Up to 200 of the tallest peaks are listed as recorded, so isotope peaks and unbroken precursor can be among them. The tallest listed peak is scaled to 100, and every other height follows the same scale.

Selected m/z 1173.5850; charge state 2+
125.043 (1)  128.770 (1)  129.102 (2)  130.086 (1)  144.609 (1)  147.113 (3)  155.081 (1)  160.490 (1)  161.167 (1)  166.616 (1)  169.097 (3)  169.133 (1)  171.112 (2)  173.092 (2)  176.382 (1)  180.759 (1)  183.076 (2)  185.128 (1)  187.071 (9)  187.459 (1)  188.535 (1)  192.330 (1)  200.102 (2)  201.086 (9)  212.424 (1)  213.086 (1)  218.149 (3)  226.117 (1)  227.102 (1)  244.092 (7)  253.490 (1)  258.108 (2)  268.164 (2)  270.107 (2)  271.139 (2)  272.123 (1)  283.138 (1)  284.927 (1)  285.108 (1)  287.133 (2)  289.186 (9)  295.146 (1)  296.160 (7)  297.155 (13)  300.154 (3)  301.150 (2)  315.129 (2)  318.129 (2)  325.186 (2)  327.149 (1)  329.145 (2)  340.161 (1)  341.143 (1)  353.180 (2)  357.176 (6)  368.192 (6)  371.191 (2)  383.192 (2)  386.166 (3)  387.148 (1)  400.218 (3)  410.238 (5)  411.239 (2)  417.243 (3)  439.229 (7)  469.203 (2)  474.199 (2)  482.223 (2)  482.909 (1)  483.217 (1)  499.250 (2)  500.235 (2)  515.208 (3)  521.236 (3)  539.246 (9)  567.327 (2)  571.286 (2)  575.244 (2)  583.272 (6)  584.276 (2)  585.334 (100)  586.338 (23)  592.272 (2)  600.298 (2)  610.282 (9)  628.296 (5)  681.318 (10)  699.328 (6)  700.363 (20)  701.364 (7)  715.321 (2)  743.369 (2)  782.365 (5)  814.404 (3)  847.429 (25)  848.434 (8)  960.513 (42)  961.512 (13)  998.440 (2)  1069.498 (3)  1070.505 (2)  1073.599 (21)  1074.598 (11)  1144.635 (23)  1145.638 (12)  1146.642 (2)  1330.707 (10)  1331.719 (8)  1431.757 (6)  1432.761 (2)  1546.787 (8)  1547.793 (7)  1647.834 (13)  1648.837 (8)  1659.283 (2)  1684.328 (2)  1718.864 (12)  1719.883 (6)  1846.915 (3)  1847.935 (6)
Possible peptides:
- EALGEGAATDTWAILFDPAQAAK (confidence 99%)
Mods: none; Molecular formula: C105H160N26O35; Error: +0.6 ppm; Share of listed intensity explained: 84%; Bond coverage: 18 of 22; Protein: Putrescine-binding periplasmic protein (THSYN_07855, A0A2K8UGL1); Species: Candidatus Thiodictyon; Observed mass: 2345.155 Da; Residues the ladder does not order: E1-A2, L3-G4, G6-A7, P18-A19
Assignments: 147.113 -> y1, 218.149 -> y2, 289.186 -> y3, 417.243 -> y4, 585.334 -> y6, 700.363 -> y7, 847.429 -> y8, 960.513 -> y9, 1073.599 -> y10, 1144.635 -> y11, 1330.707 -> y12, 1431.757 -> y13, 1546.787 -> y14, 1647.834 -> y15, 1718.864 -> y16, 1846.915 -> y18, 201.086 -> b2, 371.191 -> b4, 500.235 -> b5, 628.296 -> b7, 699.328 -> b8, 129.102 -> y1-H2O, 130.086 -> y1-NH3, 400.218 -> y4-NH3, 183.076 -> b2-H2O, 296.160 -> b3-H2O, 353.180 -> b4-H2O, 482.223 -> b5-H2O, 539.246 -> b6-H2O, 610.282 -> b7-H2O, 681.318 -> b8-H2O, 782.365 -> b9-H2O, 998.440 -> b11-H2O, 173.092 -> a2, 600.298 -> a7, 169.097 -> internal PA, 171.112 -> internal LG, 185.128 -> internal AL, 187.071 -> internal GE, 200.102 -> internal AQ, 213.086 -> internal DP, 244.092 -> internal GEG, 258.108 -> internal EGA, 271.139 -> internal AQA, 297.155 -> internal PAQ, 300.154 -> internal LGE, 301.150 -> internal GAAT, 315.129 -> internal GEGA, 318.129 -> internal TDT, 329.145 -> internal EGAA, 357.176 -> internal LGEG, 368.192 -> internal PAQA, 439.229 -> internal PAQAA, 474.199 -> internal DTWA, 586.338 -> y6 isotope, 701.364 -> y7 isotope, 848.434 -> y8 isotope, 961.512 -> y9 isotope, 1074.598 -> y10 isotope, 1145.638 -> y11 isotope, 1146.642 -> y11 2nd isotope, 1331.719 -> y12 isotope, 1432.761 -> y13 isotope, 1547.793 -> y14 isotope, 1648.837 -> y15 isotope

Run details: Species: Candidatus Thiodictyon syntrophicum str. Cad16. Sample conditions: strain: Cad16T; genome: GCA_002813775.1; material: cells from in situ dialysis bag culture; medium: autotrophic Pfennig's medium II; setting: Lake Cadagno chemocline, in situ. Protein digestion was performed with trypsin. Recorded with HCD fragmentation (instrument: Q Exactive).